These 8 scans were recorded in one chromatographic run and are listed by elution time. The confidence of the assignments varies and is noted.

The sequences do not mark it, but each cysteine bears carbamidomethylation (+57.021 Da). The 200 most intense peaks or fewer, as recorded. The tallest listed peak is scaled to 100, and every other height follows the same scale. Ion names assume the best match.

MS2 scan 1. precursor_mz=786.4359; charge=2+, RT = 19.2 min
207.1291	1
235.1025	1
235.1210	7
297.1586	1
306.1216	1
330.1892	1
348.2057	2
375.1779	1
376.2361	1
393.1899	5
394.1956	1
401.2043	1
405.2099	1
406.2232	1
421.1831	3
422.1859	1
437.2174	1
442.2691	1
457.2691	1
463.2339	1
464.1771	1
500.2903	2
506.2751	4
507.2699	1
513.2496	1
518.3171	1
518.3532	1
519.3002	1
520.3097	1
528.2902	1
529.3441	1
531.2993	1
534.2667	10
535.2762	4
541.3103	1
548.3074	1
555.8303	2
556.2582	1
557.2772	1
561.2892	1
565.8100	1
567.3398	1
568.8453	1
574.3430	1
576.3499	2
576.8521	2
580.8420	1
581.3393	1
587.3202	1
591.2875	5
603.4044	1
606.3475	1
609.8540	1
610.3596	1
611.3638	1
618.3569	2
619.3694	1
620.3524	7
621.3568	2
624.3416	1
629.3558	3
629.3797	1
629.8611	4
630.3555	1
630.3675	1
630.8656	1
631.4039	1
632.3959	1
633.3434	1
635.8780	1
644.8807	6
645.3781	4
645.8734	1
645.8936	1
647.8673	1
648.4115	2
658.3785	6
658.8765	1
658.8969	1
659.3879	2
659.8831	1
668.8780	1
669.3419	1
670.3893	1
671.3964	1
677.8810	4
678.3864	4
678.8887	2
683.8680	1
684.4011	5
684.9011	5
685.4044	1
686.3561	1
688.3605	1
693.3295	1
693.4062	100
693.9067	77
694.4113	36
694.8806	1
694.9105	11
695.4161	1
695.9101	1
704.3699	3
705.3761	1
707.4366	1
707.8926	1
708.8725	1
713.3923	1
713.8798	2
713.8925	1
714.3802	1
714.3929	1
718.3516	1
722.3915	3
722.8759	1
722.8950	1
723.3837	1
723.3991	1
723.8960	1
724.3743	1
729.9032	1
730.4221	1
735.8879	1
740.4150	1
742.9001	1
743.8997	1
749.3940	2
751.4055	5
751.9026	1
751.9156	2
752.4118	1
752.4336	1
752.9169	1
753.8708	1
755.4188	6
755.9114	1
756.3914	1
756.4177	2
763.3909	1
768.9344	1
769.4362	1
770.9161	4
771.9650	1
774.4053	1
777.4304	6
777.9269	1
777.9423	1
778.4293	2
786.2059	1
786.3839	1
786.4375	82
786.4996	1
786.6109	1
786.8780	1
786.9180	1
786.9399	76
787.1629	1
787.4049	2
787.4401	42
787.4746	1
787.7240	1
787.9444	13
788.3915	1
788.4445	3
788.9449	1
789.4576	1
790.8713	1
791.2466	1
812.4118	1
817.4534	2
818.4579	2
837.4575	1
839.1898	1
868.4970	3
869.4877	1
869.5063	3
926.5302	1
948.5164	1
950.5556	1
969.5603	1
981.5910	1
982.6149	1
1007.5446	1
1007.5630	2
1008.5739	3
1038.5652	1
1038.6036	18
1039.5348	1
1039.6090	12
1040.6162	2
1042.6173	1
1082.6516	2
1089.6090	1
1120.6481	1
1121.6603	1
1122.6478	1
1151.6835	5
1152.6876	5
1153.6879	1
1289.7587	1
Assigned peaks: none made
ID: none found

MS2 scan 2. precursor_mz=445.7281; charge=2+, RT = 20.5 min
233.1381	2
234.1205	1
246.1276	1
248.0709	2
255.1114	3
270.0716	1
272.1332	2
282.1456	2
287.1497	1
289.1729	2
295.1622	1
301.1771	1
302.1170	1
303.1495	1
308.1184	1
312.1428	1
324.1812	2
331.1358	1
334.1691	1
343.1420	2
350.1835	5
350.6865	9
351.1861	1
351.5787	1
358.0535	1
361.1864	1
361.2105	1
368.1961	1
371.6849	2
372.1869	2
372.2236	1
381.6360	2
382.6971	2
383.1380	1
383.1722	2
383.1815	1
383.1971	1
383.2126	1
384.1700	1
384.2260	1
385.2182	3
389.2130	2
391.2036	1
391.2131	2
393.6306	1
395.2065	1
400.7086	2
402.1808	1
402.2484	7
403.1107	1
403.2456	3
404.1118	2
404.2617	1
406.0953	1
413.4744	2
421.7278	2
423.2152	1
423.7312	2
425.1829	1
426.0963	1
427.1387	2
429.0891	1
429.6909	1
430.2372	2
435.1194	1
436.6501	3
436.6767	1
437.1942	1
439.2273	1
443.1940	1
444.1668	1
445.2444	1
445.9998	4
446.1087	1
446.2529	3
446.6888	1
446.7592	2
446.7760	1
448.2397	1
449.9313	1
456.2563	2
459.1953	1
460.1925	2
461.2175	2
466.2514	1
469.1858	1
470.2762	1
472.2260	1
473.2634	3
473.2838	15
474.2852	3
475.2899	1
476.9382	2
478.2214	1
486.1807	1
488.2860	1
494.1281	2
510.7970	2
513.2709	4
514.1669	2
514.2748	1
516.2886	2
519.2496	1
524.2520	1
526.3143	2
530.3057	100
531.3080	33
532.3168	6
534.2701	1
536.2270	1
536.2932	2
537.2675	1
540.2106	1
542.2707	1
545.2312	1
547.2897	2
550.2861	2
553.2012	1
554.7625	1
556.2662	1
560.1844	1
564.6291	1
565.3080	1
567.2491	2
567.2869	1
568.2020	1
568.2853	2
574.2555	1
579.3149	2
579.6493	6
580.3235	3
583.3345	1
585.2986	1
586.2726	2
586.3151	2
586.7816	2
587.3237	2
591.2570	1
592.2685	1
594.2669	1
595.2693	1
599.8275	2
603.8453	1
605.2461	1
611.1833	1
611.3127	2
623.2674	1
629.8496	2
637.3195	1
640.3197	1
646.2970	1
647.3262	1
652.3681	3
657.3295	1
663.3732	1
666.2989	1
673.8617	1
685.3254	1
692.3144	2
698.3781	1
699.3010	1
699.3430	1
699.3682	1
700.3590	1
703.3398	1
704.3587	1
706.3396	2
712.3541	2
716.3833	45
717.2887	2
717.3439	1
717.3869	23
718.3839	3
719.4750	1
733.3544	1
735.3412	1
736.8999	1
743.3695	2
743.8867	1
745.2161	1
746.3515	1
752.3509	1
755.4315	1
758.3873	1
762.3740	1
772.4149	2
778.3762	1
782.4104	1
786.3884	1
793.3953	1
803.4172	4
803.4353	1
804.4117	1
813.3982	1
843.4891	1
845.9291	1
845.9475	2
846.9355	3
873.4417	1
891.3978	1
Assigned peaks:
mz,ion
272.1332,y2-NH3
343.1420,b3-H2O
350.1835,y6-NH3++
385.2182,y3-NH3
402.1808,int SWGA
402.2484,y3
456.2563,y4-NH3
473.2838,y4
474.2852,y4 M+1
475.2899,y4 M+2
530.3057,y5
531.3080,y5 M+1
716.3833,y6
717.3869,y6 M+1
718.3839,y6 M+2
786.3884,y7-NH3
803.4172,y7
ID: SSWGAINR (confidence 0.95)

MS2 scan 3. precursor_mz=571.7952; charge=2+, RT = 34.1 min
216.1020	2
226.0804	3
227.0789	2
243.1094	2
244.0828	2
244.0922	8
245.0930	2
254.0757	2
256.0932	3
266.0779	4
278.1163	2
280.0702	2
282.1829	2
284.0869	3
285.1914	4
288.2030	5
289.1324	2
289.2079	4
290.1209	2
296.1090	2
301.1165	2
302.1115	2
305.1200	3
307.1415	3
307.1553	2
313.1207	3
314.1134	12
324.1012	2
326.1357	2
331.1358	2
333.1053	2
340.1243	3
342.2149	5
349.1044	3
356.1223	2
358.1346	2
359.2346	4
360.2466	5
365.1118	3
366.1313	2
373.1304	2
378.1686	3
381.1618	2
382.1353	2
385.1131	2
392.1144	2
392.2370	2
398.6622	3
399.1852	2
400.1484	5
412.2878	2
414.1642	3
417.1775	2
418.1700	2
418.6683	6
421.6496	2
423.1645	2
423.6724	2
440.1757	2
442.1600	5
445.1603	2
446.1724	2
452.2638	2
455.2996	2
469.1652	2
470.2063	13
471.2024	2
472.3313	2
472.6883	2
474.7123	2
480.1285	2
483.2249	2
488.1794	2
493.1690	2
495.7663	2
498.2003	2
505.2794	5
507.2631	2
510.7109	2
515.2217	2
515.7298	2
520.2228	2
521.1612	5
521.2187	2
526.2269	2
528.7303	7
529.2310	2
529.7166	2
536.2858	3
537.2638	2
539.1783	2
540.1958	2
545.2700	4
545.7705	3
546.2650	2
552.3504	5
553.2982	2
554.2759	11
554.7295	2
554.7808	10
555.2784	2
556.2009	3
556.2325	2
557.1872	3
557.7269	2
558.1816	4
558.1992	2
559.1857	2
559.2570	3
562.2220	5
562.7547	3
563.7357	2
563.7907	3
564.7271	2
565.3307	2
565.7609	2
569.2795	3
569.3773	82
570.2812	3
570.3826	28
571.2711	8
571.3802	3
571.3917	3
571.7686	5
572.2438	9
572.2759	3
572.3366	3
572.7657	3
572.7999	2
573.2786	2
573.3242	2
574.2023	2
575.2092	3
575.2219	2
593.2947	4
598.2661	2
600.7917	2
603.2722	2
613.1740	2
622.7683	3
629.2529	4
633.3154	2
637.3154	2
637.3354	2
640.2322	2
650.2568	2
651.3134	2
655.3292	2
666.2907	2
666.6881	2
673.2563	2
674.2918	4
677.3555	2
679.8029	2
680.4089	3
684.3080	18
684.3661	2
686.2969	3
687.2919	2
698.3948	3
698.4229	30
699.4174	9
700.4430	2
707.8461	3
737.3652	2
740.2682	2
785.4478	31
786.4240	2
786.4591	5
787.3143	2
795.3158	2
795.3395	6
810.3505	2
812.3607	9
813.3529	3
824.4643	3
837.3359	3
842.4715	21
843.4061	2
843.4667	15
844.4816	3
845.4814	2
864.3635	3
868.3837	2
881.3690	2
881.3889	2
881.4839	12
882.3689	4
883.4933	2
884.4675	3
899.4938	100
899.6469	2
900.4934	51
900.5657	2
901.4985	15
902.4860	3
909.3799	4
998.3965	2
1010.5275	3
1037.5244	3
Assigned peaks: none made
ID: no confident match

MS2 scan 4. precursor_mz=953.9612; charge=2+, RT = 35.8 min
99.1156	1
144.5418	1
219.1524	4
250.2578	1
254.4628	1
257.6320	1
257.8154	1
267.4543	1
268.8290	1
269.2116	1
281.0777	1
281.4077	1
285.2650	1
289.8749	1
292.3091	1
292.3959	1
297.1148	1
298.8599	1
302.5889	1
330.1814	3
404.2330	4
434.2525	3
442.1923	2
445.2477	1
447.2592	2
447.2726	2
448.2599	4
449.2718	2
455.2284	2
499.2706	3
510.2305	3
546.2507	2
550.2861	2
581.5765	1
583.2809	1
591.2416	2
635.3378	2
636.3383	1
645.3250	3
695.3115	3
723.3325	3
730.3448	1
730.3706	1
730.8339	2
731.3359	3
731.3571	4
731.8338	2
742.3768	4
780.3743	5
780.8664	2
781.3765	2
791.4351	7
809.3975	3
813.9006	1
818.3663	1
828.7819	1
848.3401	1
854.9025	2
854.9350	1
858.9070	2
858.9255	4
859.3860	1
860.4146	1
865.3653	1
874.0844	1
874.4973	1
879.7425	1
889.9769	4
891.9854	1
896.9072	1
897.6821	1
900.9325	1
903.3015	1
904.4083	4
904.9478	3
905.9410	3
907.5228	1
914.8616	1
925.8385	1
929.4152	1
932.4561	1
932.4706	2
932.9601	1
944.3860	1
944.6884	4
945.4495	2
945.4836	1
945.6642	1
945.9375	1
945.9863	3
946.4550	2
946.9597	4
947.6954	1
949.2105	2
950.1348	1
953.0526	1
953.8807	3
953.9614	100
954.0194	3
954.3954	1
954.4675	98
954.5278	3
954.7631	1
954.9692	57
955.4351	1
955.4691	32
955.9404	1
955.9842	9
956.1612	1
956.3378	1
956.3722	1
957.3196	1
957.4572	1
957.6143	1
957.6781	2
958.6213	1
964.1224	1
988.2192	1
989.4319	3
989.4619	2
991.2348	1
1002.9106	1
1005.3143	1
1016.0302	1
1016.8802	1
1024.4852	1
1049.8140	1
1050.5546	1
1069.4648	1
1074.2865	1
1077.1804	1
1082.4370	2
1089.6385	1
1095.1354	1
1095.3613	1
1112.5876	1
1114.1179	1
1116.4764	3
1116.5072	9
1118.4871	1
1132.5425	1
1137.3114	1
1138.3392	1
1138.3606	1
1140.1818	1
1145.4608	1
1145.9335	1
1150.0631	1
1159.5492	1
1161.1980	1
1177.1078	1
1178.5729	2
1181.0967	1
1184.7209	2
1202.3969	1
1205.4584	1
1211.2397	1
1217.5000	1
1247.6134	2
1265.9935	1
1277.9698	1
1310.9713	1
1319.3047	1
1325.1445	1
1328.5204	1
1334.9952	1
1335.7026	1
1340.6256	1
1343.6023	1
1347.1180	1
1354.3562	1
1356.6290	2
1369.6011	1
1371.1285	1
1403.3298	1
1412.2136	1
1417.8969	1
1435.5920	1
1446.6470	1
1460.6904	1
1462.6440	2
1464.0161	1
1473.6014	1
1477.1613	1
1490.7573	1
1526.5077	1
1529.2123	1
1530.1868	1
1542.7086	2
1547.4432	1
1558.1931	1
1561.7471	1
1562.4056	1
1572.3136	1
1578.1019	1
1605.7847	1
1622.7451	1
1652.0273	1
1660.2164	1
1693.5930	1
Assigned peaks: none made
ID: none found

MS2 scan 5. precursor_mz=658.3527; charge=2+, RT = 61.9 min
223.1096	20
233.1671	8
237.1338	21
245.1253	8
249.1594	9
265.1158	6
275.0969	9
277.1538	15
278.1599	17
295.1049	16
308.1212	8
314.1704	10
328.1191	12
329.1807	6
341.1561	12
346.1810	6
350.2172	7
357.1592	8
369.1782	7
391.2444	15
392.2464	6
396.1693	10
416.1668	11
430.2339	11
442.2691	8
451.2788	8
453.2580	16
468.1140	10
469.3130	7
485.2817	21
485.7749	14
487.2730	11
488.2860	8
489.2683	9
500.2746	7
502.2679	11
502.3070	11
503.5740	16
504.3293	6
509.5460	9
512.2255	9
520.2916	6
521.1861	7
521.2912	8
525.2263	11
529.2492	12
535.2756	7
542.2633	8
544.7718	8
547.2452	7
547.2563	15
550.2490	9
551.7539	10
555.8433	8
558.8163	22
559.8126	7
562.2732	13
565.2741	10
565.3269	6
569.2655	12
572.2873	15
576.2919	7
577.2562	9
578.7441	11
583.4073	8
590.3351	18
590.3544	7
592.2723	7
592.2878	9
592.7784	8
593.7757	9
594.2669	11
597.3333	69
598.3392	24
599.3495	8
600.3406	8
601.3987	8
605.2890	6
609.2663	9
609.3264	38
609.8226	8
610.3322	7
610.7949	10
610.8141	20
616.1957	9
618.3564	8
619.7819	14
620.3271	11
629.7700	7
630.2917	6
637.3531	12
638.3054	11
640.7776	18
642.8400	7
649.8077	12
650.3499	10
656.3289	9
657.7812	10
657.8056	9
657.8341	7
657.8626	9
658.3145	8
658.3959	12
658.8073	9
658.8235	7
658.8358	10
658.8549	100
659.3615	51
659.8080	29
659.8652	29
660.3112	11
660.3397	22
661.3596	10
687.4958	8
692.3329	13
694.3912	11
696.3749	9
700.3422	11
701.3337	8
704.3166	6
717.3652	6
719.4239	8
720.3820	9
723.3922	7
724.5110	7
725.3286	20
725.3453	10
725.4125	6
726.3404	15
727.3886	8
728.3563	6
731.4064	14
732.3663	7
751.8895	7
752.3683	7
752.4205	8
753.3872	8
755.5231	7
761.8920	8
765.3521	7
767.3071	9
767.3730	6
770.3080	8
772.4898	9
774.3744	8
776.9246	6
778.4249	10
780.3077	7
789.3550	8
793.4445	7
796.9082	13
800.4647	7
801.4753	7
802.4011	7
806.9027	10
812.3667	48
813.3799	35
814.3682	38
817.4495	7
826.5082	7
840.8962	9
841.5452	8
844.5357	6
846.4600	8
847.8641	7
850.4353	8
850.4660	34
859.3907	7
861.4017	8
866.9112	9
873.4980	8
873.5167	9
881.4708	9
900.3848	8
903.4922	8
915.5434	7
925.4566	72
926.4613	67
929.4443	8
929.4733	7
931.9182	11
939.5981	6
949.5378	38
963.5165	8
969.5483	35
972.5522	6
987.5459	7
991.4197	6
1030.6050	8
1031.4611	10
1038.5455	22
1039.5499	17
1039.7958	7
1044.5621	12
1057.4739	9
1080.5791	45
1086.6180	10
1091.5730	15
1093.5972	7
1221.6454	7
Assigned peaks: none made
ID: unassigned

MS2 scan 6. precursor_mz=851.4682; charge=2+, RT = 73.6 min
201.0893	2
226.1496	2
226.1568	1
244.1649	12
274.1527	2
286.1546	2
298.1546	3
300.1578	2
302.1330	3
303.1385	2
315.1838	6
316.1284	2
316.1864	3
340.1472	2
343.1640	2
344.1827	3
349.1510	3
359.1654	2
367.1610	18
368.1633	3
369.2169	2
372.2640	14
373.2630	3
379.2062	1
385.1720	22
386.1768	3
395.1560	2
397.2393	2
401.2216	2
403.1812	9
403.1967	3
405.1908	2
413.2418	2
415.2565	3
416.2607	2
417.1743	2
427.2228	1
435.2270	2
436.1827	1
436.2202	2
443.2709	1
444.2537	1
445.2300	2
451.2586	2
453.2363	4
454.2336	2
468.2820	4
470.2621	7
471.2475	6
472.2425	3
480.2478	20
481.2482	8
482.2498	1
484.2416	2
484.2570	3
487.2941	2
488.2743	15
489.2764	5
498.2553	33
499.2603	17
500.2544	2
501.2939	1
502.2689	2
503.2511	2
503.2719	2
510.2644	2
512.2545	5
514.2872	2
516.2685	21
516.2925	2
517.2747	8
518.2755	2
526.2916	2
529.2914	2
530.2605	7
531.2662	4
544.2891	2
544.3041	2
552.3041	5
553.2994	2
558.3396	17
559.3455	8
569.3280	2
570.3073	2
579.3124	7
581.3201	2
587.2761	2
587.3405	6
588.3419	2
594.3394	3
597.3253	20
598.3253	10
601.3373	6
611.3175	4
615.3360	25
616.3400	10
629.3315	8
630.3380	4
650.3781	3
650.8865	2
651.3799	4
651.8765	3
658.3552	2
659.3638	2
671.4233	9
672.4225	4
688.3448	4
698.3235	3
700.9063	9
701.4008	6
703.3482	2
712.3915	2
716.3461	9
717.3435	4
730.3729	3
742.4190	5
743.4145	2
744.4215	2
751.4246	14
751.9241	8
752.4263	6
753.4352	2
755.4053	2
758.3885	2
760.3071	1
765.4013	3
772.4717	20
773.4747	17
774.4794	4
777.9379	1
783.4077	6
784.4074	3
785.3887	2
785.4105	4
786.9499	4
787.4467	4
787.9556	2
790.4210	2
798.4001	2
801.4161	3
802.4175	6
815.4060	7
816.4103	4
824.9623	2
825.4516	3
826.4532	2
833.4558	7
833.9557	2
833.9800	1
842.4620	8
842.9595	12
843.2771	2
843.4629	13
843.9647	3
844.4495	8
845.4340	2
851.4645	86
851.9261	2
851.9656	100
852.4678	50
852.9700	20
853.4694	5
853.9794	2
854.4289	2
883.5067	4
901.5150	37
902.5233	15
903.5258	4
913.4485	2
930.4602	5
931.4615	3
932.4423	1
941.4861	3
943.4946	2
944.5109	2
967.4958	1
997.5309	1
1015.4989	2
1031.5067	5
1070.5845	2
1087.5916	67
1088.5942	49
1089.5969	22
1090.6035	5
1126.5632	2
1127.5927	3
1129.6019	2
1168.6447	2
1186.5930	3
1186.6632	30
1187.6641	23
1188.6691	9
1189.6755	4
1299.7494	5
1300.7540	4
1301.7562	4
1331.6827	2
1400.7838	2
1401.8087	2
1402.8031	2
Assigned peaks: none made
ID: unidentified

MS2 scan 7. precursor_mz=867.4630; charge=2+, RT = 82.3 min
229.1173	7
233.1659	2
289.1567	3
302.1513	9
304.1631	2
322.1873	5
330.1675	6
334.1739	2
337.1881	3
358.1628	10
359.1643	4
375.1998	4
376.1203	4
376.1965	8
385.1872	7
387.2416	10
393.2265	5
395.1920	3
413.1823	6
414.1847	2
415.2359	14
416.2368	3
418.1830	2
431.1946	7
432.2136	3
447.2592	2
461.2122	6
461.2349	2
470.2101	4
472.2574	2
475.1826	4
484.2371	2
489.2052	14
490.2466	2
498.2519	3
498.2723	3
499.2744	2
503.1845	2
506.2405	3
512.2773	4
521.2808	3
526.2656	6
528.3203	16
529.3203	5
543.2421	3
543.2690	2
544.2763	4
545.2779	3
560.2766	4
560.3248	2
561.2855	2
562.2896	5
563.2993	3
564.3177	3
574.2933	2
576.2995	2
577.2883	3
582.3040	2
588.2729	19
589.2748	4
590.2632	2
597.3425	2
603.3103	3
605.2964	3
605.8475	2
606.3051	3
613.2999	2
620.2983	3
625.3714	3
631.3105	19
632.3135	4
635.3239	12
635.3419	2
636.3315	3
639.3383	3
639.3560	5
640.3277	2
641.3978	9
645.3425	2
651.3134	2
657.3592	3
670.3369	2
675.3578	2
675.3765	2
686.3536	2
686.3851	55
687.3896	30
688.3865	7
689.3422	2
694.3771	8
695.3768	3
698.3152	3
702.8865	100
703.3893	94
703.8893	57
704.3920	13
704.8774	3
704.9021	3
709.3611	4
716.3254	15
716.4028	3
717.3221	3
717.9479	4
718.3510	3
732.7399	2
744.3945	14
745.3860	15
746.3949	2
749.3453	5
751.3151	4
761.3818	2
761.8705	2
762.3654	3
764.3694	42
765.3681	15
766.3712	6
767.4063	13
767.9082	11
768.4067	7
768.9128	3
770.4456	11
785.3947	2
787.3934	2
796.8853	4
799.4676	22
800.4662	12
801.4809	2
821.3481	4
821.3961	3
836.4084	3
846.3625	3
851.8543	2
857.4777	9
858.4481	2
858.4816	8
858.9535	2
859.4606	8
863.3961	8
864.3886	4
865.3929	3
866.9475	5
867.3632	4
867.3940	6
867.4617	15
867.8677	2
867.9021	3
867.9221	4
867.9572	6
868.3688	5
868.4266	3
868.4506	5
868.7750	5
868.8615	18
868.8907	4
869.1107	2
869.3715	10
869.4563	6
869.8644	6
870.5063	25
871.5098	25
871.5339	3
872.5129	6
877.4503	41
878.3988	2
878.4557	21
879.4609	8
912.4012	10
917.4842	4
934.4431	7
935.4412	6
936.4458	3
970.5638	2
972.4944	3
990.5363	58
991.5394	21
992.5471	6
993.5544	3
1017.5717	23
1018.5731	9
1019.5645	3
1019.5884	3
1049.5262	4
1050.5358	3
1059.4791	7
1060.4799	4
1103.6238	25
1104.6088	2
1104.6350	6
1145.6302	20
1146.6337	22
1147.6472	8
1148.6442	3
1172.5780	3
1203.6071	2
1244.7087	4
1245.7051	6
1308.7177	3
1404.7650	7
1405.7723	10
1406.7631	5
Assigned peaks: none made
ID: no reliable match

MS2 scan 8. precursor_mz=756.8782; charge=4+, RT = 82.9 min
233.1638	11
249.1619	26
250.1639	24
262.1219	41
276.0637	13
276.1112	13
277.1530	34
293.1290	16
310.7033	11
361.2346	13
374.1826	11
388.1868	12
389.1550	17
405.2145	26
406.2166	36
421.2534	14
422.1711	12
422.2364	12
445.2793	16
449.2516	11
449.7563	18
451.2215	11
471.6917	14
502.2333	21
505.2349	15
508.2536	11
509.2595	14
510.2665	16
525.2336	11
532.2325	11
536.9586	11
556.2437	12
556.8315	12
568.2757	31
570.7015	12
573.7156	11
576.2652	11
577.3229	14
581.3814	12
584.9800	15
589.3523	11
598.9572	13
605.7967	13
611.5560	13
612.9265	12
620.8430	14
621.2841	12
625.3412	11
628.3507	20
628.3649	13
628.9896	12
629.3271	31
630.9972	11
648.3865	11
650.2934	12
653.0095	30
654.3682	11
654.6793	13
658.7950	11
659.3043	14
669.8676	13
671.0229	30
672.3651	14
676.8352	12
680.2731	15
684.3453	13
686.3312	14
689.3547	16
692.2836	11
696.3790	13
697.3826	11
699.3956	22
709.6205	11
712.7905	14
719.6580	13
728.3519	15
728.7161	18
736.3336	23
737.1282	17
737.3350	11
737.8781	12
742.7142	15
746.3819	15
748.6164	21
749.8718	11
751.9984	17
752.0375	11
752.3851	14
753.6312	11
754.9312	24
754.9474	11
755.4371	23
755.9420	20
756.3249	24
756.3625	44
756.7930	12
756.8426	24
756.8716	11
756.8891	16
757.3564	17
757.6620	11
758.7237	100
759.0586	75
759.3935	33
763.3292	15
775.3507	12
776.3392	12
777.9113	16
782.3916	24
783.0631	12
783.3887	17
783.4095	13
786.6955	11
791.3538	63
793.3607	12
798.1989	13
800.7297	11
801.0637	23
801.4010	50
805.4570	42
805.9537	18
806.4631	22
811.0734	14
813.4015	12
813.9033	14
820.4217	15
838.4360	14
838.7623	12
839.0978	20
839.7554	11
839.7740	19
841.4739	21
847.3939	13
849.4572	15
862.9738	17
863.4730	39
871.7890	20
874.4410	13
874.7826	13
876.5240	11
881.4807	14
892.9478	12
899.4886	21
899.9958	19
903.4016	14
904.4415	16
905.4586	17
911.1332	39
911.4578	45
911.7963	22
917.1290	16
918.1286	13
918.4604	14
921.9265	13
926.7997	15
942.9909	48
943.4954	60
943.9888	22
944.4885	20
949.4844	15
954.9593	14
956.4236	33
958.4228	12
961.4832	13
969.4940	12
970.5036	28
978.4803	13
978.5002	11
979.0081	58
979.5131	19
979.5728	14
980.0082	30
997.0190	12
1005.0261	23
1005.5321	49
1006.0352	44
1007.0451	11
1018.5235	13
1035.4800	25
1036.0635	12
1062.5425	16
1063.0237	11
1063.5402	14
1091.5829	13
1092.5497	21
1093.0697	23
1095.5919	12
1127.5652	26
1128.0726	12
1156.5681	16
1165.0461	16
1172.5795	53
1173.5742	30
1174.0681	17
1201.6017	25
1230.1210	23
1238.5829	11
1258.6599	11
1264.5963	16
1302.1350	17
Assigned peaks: none made
ID: unassigned

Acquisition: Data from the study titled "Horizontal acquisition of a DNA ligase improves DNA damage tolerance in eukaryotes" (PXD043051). The sample derives from Adineta vaga. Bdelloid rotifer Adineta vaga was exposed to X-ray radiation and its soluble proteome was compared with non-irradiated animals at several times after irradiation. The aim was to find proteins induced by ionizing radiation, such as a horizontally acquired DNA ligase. Sample conditions: material: whole animal soluble protein extract. Digestion of the proteins employed trypsin. The experiment used timsTOF Pro as its mass spectrometer.